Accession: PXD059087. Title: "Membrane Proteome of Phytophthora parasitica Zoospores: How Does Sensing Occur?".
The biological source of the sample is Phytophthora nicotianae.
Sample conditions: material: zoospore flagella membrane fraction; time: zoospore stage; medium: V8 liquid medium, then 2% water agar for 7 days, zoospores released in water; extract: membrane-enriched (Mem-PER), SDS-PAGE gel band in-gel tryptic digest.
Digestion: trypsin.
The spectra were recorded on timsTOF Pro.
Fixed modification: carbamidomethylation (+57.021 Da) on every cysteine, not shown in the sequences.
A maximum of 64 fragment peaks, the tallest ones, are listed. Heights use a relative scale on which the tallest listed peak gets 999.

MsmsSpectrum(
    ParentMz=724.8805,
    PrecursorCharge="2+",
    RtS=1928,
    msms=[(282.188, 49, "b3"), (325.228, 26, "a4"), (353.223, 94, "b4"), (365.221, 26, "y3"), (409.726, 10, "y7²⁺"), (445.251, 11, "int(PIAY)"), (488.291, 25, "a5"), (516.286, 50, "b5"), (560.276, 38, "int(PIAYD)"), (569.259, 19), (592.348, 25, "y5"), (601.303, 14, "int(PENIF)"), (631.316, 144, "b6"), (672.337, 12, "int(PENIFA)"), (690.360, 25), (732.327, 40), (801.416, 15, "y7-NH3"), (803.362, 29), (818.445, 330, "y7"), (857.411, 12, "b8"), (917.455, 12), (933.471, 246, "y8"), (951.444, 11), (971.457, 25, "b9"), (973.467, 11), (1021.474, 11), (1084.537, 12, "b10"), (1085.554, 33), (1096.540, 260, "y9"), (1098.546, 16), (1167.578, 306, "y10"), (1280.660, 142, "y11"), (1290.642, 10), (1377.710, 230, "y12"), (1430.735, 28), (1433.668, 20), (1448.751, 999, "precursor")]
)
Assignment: APIAYDPENIFAK
Confidence: secure
Alternative assignments: none in contention
Mods: none | Elemental formula: C68H101N15O20 | Calculated mass: 1447.7347 Da | Explained intensity: 92% | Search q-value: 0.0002 | Stretches of unproven order: P7-E8, F11-K13